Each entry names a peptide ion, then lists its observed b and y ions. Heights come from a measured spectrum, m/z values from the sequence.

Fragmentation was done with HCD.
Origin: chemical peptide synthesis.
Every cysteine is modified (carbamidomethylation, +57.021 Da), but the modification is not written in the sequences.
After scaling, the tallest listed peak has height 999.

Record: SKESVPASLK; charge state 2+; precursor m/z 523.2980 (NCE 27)
mz 147.113 intens 207 = y1
mz 216.134 intens 445 = b2
mz 260.197 intens 56 = y2
mz 345.177 intens 201 = b3
mz 432.209 intens 40 = b4
mz 479.782 intens 141 = y9++
mz 515.319 intens 332 = y5
mz 531.277 intens 166 = b5
mz 614.387 intens 56 = y6
mz 701.419 intens 422 = y7
mz 830.462 intens 999 = y8
mz 899.483 intens 107 = b9

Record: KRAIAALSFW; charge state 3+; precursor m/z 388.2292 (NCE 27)
mz 205.097 intens 999 = y1
mz 270.684 intens 50 = b5++
mz 306.203 intens 102 = b6++
mz 352.166 intens 83 = y2
mz 362.745 intens 125 = b7++
mz 406.261 intens 156 = b8++
mz 540.362 intens 99 = b5
mz 611.399 intens 205 = b6
mz 724.483 intens 221 = b7
mz 811.515 intens 396 = b8

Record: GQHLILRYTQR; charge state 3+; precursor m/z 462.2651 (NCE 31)
mz 175.119 intens 68 = y1
mz 186.087 intens 116 = b2
mz 303.178 intens 11 = y2
mz 323.146 intens 93 = b3
mz 362.198 intens 31 = y5++
mz 404.225 intens 25 = y3
mz 409.753 intens 7 = b7++
mz 418.741 intens 106 = y6++
mz 436.230 intens 33 = b4
mz 475.283 intens 347 = y7++
mz 531.825 intens 720 = y8++
mz 549.314 intens 14 = b5
mz 567.289 intens 45 = y4
mz 600.354 intens 999 = y9++
mz 605.838 intens 7 = b10++

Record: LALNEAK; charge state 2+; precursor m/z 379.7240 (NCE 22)
mz 147.113 intens 34 = y1
mz 185.128 intens 404 = b2
mz 218.150 intens 66 = y2
mz 287.663 intens 28 = y5++
mz 298.213 intens 19 = b3
mz 323.182 intens 13 = y6++
mz 347.193 intens 14 = y3
mz 461.235 intens 151 = y4
mz 541.298 intens 11 = b5
mz 574.320 intens 999 = y5
mz 645.357 intens 613 = y6

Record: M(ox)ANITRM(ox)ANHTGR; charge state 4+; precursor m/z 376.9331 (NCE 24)
mz 175.119 intens 310 = y1
mz 232.140 intens 563 = y2
mz 235.627 intens 388 = y4++
mz 292.649 intens 144 = y5++
mz 320.159 intens 611 = y8+++
mz 333.188 intens 999 = y3
mz 353.842 intens 547 = y9+++
mz 391.537 intens 501 = y10+++
mz 401.685 intens 124 = y7++
mz 429.551 intens 876 = y11+++
mz 453.230 intens 753 = y12+++
mz 470.247 intens 205 = y4
mz 530.259 intens 257 = y9++
mz 586.801 intens 240 = y10++

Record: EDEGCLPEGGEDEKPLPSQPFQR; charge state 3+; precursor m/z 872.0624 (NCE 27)
mz 175.119 intens 19 = y1
mz 245.077 intens 71 = b2
mz 274.153 intens 2 = y4++
mz 303.178 intens 5 = y2
mz 374.119 intens 36 = b3
mz 430.225 intens 36 = y7++
mz 431.141 intens 32 = b4
mz 450.246 intens 3 = y3
mz 486.767 intens 3 = y8++
mz 535.293 intens 12 = y9++
mz 547.299 intens 71 = y4
mz 591.172 intens 68 = b5
mz 599.341 intens 18 = y10++
mz 663.862 intens 22 = y11++
mz 675.357 intens 28 = y5
mz 704.256 intens 50 = b6
mz 721.375 intens 13 = y12++
mz 762.389 intens 13 = y6
mz 785.897 intens 6 = y13++
mz 801.308 intens 4 = b7
mz 814.407 intens 23 = y14++
mz 842.918 intens 118 = y15++
mz 859.442 intens 181 = y7
mz 907.439 intens 50 = y16++
mz 930.351 intens 6 = b8
mz 955.966 intens 999 = y17++
mz 972.526 intens 12 = y8
mz 1012.508 intens 153 = y18++
mz 1044.394 intens 3 = b10
mz 1069.579 intens 193 = y9
mz 1092.523 intens 30 = y19++
mz 1121.034 intens 68 = y20++
mz 1173.436 intens 4 = b11
mz 1185.555 intens 19 = y21++
mz 1197.674 intens 17 = y10
mz 1243.069 intens 4 = y22++
mz 1326.716 intens 30 = y11
mz 1441.743 intens 6 = y12
mz 1684.829 intens 2 = y15

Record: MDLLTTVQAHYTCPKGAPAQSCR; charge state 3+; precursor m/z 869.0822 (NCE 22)
mz 247.075 intens 100 = b2
mz 360.159 intens 450 = b3
mz 473.243 intens 189 = b4
mz 536.272 intens 120 = y10++
mz 574.291 intens 206 = b5
mz 616.287 intens 125 = y11++
mz 675.338 intens 112 = b6
mz 718.330 intens 102 = y6
mz 748.343 intens 114 = y13++
mz 816.872 intens 345 = y14++
mz 846.389 intens 109 = y8
mz 852.391 intens 611 = y15++
mz 916.420 intens 760 = y16++
mz 944.458 intens 180 = b17++
mz 965.954 intens 480 = y17++
mz 1016.478 intens 559 = y18++
mz 1067.002 intens 999 = y19++
mz 1123.544 intens 200 = y20++

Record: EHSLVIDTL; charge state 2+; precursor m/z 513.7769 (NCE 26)
mz 132.102 intens 675 = y1
mz 233.150 intens 800 = y2
mz 267.109 intens 230 = b2
mz 348.177 intens 156 = y3
mz 354.141 intens 89 = b3
mz 397.706 intens 98 = b7++
mz 448.230 intens 219 = b8++
mz 461.261 intens 60 = y4
mz 467.225 intens 274 = b4
mz 566.293 intens 877 = b5
mz 679.377 intens 642 = b6
mz 794.404 intens 999 = b7
mz 895.452 intens 487 = b8

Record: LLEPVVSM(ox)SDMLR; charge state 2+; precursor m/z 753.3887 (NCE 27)
mz 175.119 intens 83 = y1
mz 227.175 intens 488 = b2
mz 288.203 intens 30 = y2
mz 356.218 intens 126 = b3
mz 419.243 intens 37 = y3
mz 477.723 intens 46 = y8++
mz 575.783 intens 999 = y10++
mz 621.302 intens 65 = y5
mz 640.305 intens 102 = y11++
mz 651.408 intens 44 = b6
mz 768.338 intens 43 = y6
mz 855.370 intens 451 = y7
mz 954.438 intens 297 = y8
mz 1053.507 intens 78 = y9
mz 1087.534 intens 87 = b10
mz 1150.559 intens 599 = y10
mz 1279.602 intens 116 = y11

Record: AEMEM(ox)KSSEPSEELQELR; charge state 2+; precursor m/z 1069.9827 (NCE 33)
mz 175.119 intens 106 = y1
mz 201.087 intens 140 = b2
mz 288.203 intens 121 = y2
mz 332.127 intens 34 = b3
mz 417.246 intens 35 = y3
mz 461.170 intens 138 = b4
mz 545.304 intens 46 = y4
mz 608.205 intens 49 = b5
mz 658.388 intens 108 = y5
mz 736.300 intens 39 = b6
mz 766.384 intens 40 = y13++
mz 787.431 intens 48 = y6
mz 823.332 intens 45 = b7
mz 839.901 intens 47 = y14++
mz 904.423 intens 37 = y15++
mz 969.943 intens 85 = y16++
mz 1039.407 intens 115 = b9
mz 1100.558 intens 999 = y9
mz 1229.601 intens 187 = y10
mz 1316.633 intens 309 = y11
mz 1403.665 intens 416 = y12
mz 1531.760 intens 103 = y13

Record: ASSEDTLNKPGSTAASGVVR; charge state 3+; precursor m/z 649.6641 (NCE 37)
mz 159.076 intens 118 = b2
mz 175.119 intens 128 = y1
mz 375.151 intens 25 = b4
mz 430.277 intens 80 = y4
mz 501.272 intens 65 = y11++
mz 517.309 intens 190 = y5
mz 565.320 intens 99 = y12++
mz 588.346 intens 240 = y6
mz 622.341 intens 62 = y13++
mz 659.383 intens 160 = y7
mz 678.883 intens 29 = y14++
mz 729.407 intens 30 = y15++
mz 760.431 intens 70 = y8
mz 786.921 intens 51 = y16++
mz 847.463 intens 43 = y9
mz 904.485 intens 113 = y10
mz 1001.537 intens 999 = y11
mz 1129.632 intens 52 = y12
mz 1243.675 intens 42 = y13

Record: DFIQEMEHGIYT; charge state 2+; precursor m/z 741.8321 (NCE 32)
mz 120.066 intens 128 = y1
mz 263.103 intens 999 = b2
mz 283.129 intens 637 = y2
mz 376.187 intens 165 = b3
mz 504.245 intens 53 = b4
mz 544.229 intens 52 = b9++
mz 590.293 intens 224 = y5
mz 633.288 intens 88 = b5
mz 719.336 intens 54 = y6
mz 764.328 intens 33 = b6
mz 850.376 intens 115 = y7
mz 893.371 intens 67 = b7
mz 979.419 intens 160 = y8
mz 1030.430 intens 133 = b8
mz 1087.451 intens 768 = b9
mz 1107.478 intens 205 = y9
mz 1200.535 intens 461 = b10
mz 1220.562 intens 99 = y10
mz 1363.599 intens 40 = b11

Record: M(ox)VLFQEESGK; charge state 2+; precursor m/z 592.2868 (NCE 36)
mz 147.113 intens 137 = y1
mz 204.134 intens 256 = y2
mz 247.111 intens 802 = b2
mz 291.166 intens 634 = y3
mz 360.195 intens 683 = b3
mz 412.693 intens 11 = y7++
mz 420.209 intens 394 = y4
mz 507.264 intens 17 = b4
mz 549.251 intens 559 = y5
mz 677.310 intens 356 = y6
mz 824.378 intens 999 = y7
mz 937.463 intens 898 = y8
mz 1036.531 intens 83 = y9

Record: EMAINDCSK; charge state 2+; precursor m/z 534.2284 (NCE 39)
mz 147.113 intens 162 = y1
mz 234.145 intens 325 = y2
mz 261.090 intens 246 = b2
mz 332.127 intens 65 = b3
mz 368.668 intens 5 = y6++
mz 394.175 intens 707 = y3
mz 509.202 intens 441 = y4
mz 623.245 intens 999 = y5
mz 736.329 intens 301 = y6
mz 807.367 intens 369 = y7
mz 938.407 intens 8 = y8